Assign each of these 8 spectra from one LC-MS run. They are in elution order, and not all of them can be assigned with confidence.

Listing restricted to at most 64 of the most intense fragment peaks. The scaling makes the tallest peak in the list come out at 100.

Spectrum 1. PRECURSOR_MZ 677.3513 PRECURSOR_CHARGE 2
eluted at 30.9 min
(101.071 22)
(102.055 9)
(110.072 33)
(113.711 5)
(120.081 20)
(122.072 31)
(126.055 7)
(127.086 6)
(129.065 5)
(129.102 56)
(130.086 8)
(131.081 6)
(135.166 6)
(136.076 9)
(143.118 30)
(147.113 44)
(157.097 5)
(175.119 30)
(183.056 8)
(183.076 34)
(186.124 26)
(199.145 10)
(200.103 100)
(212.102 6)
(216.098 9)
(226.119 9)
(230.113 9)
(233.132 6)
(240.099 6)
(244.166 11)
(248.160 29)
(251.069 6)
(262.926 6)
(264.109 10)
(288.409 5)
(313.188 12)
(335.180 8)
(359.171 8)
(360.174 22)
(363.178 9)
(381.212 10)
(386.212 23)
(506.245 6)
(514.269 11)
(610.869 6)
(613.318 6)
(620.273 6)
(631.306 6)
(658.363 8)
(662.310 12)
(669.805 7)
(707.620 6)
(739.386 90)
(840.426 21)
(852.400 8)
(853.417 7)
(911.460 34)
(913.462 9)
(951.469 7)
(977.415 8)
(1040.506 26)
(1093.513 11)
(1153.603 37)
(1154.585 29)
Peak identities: 175.12 (y1 +R), 386.21 (y3 +PN), 514.27 (y5 +GA), 739.39 (y7 +PQ), 840.43 (y8 +T), 911.46 (y9 +A), 1040.51 (y10 +E), 1153.60 (y11 +L), 200.10 (b2 +AQ), 313.19 (b3 +L), 183.08 (b2-NH3), 226.12 (int GAP), 101.07 (immonium Q), 102.06 (immonium E)
Proposed sequence: AQLEATPQGAPNR as its M+1 isotope
Certainty: secure, 99%
Mods: none
Share of listed intensity explained: 43%
Order taken from the database: A1-Q2, P7-Q8, G9-A10, P11-N12

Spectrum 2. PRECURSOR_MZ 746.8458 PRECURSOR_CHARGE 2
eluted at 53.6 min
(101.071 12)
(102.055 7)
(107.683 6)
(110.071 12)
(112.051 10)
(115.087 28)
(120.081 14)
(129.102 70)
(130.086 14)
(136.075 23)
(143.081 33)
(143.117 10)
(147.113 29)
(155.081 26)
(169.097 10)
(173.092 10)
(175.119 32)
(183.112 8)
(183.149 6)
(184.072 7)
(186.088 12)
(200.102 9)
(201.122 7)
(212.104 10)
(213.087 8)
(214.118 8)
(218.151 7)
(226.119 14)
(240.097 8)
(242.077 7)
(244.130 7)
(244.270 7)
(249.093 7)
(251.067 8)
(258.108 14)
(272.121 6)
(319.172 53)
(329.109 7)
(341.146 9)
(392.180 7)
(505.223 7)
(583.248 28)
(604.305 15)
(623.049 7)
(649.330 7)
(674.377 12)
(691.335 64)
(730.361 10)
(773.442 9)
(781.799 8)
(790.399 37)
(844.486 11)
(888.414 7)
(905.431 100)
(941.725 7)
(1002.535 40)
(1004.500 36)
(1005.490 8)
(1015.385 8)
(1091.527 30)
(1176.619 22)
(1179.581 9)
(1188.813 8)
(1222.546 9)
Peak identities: 175.12 (y1 +R), 319.17 (y3 +GS), 604.31 (y6 +AVN(deam)), 691.34 (y7 +S), 790.40 (y8 +V), 905.43 (y9 +D), 1004.50 (y10 +V), 1091.53 (y11 +S), 143.08 (b2 +AA), 258.11 (b3 +D), 240.10 (b3-H2O), 115.09 (a2), 272.12 (int VN(deam)G)
Proposed sequence: AADGSSVDVSAVN(deam)GSR
Certainty: secure, 98%
Mods: deamidation on N13
Precursor mass error: -2.1 ppm
Share of listed intensity explained: 42%
Order taken from the database: G4-S5, A11-N13, G14-S15

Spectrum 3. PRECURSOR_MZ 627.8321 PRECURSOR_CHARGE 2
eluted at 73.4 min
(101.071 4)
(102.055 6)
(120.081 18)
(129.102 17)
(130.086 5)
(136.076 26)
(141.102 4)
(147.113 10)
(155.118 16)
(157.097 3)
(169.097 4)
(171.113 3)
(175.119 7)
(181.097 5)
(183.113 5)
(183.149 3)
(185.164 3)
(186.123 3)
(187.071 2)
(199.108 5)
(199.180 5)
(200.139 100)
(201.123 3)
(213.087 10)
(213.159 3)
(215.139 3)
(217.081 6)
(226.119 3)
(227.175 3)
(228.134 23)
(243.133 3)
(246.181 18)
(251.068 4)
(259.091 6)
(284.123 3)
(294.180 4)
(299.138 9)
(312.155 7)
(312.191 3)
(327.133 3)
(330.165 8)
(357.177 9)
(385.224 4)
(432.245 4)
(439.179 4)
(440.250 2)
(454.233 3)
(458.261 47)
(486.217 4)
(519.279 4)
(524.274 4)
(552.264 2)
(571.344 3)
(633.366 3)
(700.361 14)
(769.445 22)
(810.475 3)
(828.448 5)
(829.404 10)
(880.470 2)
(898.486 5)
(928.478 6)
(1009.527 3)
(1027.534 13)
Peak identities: 147.11 (y1 +K), 246.18 (y2 +V), 458.26 (y4 +PD), 571.34 (y5 +I), 769.45 (y7 +PT), 385.22 (y7^2), 898.49 (y8 +E), 1027.53 (y9 +E), 228.13 (b2 +(cam)-GI), 357.18 (b3 +E), 486.22 (b4 +E), 129.10 (y1-H2O), 130.09 (y1-NH3), 440.25 (y4-H2O), 880.47 (y8-H2O), 1009.53 (y9-H2O), 200.14 (a2), 171.11 (int PT-CO), 181.10 (int PT-H2O), 199.11 (int PT), 213.09 (int PD), 215.14 (int TI), 243.13 (int IE), 259.09 (int EE), 294.18 (int PTI-H2O), 312.16 (int PDV), 312.19 (int PTI), 524.27 (int PTIPD), 102.06 (immonium E)
Proposed sequence: (cam)-GIEEPTIPDVK
Certainty: favoured, 70%

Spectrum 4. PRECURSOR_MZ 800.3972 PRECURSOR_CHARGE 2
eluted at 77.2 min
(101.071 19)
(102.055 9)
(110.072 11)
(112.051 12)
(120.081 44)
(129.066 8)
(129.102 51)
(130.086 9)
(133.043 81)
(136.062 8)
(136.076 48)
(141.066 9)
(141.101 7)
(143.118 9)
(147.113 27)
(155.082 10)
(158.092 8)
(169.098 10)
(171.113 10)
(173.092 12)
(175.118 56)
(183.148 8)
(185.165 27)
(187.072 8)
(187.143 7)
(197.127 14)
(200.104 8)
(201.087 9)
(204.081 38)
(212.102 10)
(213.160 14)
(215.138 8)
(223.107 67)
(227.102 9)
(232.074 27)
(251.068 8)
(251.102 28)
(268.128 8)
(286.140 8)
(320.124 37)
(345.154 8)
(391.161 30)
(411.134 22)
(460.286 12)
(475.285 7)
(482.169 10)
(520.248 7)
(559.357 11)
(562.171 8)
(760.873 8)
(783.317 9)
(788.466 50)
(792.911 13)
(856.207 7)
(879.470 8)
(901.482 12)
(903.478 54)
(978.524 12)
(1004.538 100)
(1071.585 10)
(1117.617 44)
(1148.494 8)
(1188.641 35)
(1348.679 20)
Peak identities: 175.12 (y1 +R), 460.29 (y4 +ATL), 559.36 (y5 +V), 788.47 (y7 +TQ), 903.48 (y8 +D), 1004.54 (y9 +T), 1117.62 (y10 +L), 1188.64 (y11 +A), 1348.68 (y12 +C(cam)), 251.10 (b2 +SY), 411.13 (b3 +C(cam)), 482.17 (b4 +A), 158.09 (y1-NH3), 223.11 (a2), 143.12 (int VA-CO), 155.08 (int AT-H2O), 171.11 (int VA), 173.09 (int AT), 187.14 (int LT-CO), 197.13 (int LT-H2O), 204.08 (int C(cam)A-CO), 215.14 (int LT), 232.07 (int C(cam)A), 101.07 (immonium Q), 133.04 (immonium C(cam)), 136.08 (immonium Y)
Proposed sequence: SYC(cam)ALTDTQVATLR as its M+1 isotope
Certainty: secure, 99%
Mods: carbamidomethylation on C3
Share of listed intensity explained: 61%
Order taken from the database: S1-Y2, T8-Q9, A11-L13

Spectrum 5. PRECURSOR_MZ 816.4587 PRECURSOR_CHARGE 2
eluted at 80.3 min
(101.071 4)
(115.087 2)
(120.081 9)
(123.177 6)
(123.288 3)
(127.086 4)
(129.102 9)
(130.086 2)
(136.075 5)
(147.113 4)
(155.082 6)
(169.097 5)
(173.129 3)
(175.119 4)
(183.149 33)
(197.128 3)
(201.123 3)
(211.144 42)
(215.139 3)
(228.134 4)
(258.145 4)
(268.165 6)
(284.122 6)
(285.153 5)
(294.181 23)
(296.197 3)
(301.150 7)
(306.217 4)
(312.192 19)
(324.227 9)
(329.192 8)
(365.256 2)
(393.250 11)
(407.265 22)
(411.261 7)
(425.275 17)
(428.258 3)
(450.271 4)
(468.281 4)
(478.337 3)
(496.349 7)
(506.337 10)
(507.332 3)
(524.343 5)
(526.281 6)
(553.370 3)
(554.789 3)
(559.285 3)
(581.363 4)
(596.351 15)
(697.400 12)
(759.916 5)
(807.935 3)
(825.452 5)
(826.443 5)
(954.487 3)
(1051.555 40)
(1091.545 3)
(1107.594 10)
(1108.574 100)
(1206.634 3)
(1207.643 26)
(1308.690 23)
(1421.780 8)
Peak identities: 175.12 (y1 +R), 329.19 (y3 +GP), 428.26 (y4 +V), 596.35 (y6 +PA), 697.40 (y7 +T), 826.44 (y8 +Q(deam)), 954.49 (y9 +Q), 1051.56 (y10 +P), 526.28 (y10^2), 1108.57 (y11 +G), 554.79 (y11^2), 1207.64 (y12 +V), 1308.69 (y13 +T), 1421.78 (y14 +I), 759.92 (y15^2 +P), 211.14 (b2 +LP), 324.23 (b3 +I), 425.28 (b4 +T), 524.34 (b5 +V), 581.36 (b6 +G), 1091.55 (y11-NH3), 306.22 (b3-H2O), 407.27 (b4-H2O), 506.34 (b5-H2O), 183.15 (a2), 496.35 (a5), 553.37 (a6), 807.94 (parent-NH3^2), 127.09 (int GP-CO), 155.08 (int GP), 169.10 (int PA), 173.13 (int TV-CO), 197.13 (int IT-H2O), 201.12 (int TV), 215.14 (int IT), 228.13 (int AVG), 258.15 (int TVG), 268.17 (int PAV), 294.18 (int PIT-H2O), 312.19 (int PIT), 411.26 (int PITV), 468.28 (int PITVG), 101.07 (immonium Q)
Proposed sequence: LPITVGPQQ(deam)TPAVGPR
Certainty: uncertain, 55%
Next best: LPITVGPQ(deam)QTPAVGPR (uncertain, 40%)
Same sequence; the site is what is uncertain.

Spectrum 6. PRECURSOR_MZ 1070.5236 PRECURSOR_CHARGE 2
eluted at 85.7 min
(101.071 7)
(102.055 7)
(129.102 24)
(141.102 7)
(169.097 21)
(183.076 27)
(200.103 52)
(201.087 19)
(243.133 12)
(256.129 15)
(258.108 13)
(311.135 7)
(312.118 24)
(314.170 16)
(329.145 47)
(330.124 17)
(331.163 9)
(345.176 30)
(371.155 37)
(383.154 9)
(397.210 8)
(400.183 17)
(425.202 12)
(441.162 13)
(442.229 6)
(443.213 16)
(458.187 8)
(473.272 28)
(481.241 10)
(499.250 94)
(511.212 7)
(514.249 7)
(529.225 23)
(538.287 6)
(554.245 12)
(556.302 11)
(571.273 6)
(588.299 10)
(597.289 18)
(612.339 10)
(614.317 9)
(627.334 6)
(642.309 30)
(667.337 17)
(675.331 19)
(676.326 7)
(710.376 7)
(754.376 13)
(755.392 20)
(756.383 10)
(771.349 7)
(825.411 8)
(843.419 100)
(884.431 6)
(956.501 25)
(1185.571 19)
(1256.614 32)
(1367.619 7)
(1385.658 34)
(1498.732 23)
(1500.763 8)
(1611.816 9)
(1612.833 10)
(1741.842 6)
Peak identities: 345.18 (y4), 473.27 (y5 +K), 588.30 (y6 +D), 675.33 (y7 +S), 843.42 (y9 +PA), 956.50 (y10 +L), 1185.57 (y12 +ND), 1256.61 (y13 +A), 1385.66 (y14 +E), 1498.73 (y15 +L), 1611.82 (y16 +L), 200.10 (b2 +(cam)-AA), 329.15 (b3 +E), 400.18 (b4 +A), 529.23 (b5 +E), 642.31 (b6 +L), 755.39 (b7 +L), 884.43 (b8 +E), 571.27 (y6-NH3), 825.41 (y9-H2O), 311.14 (b3-H2O), 511.21 (b5-H2O), 101.07 (a1), 614.32 (a6), 141.10 (int PA-CO), 169.10 (int PA), 183.08 (int AE-H2O), 201.09 (int AE), 243.13 (int EL), 256.13 (int PAS), 314.17 (int AEL), 331.16 (int SDK), 371.16 (int PASD), 397.21 (int DLPA), 443.21 (int EAEL), 499.25 (int PASDK), 102.06 (immonium E), 1612.83 (y16 13C)
Proposed sequence: (cam)-AAEAELLEANDLPASDKPASA
Certainty: favoured, 70%

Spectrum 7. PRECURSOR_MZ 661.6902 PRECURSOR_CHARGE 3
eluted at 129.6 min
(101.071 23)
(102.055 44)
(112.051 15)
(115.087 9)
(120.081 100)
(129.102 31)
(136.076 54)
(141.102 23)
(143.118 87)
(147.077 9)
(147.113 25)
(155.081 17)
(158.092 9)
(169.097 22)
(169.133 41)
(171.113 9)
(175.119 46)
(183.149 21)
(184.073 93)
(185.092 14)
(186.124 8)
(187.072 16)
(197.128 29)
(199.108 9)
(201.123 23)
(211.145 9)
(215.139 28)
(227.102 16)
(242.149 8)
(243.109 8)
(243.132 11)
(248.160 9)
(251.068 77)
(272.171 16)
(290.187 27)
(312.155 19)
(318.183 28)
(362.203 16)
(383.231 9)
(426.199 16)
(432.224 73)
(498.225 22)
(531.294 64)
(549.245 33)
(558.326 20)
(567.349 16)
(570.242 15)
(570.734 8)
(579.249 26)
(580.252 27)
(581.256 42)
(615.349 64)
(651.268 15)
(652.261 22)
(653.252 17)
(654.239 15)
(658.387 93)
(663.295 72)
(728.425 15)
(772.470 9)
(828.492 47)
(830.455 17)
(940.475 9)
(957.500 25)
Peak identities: 147.11 (y1 +K), 248.16 (y2 +T), 362.20 (y3 +N), 558.33 (y5 +PV), 615.35 (y6 +G), 728.43 (y7 +L), 957.50 (y9 +DN), 171.11 (b1 +(cam)-I), 318.18 (b2 +F), 432.22 (b3 +N), 531.29 (b4 +V), 830.46 (b7 +LGE), 129.10 (y1-H2O), 940.48 (y9-NH3), 143.12 (a1), 290.19 (a2), 312.16 (int PVD), 426.20 (int PVDN), 102.06 (immonium E), 120.08 (immonium F)
Proposed sequence: (cam)-IFNVLGEPVDNLGPVNTK
Certainty: probable, 90%
Mods: carbamidomethylation on the N-terminus
Precursor mass error: +0.7 ppm
Share of listed intensity explained: 38%
Order taken from the database: L5-E7, P8-V9, D10-N11, P14-V15

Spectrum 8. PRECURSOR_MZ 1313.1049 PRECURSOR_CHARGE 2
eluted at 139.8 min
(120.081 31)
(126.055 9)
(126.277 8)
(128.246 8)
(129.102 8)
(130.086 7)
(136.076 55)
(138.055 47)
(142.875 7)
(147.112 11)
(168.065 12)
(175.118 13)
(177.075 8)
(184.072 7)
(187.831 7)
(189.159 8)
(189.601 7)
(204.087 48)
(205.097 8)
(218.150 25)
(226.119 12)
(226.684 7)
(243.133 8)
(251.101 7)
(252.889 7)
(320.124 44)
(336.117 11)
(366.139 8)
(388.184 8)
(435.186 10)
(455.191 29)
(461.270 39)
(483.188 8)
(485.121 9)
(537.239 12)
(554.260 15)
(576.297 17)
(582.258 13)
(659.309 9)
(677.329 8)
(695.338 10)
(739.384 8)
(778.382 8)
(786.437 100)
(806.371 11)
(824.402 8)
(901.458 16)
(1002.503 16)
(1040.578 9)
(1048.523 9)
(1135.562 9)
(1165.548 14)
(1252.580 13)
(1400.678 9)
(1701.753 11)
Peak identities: 147.11 (y1 +K), 218.15 (y2 +A), 461.27 (y5 +GSV), 576.30 (y6 +D), 786.44 (y8 +PI), 901.46 (y9 +D), 1002.50 (y10 +T), 205.10 (b2 +FG), 320.12 (b3 +D), 483.19 (b4 +Y), 582.26 (b5 +V), 695.34 (b6 +L), 129.10 (y1-H2O), 130.09 (y1-NH3), 677.33 (b6-H2O), 806.37 (b7-H2O), 455.19 (a4), 554.26 (a5), 243.13 (int LE), 251.10 (int SY), 336.12 (int GDY), 435.19 (int GDYV), 120.08 (immonium F), 136.08 (immonium Y)
Proposed sequence: FGDYVLETADNFSYTDPIDGSVAK as its M+1 isotope
Certainty: probable, 95%
Mods: none
Share of listed intensity explained: 59%
Order taken from the database: F1-G2, E7-Y14, P17-I18, G20-V22

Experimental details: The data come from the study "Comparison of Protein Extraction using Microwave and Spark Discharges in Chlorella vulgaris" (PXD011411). The biological material was derived from Chlorella vulgaris. Pellets bead-homogenised in TRIS/NaCl/TCEP buffer with CHAPS rinse; acetone precipitation, TCEP reduction, iodoacetamide alkylation, trypsin digestion, C18 stage-tip desalting; nano-LC reversed-phase C18 245 min gradient on Q Exactive, DDA Top10 HCD, label-free. The sample: material: whole cells; treatment: spark discharge; extract: pellet; time: directly processed. Digested with trypsin. MS2 spectra: HCD, acquired on Q Exactive.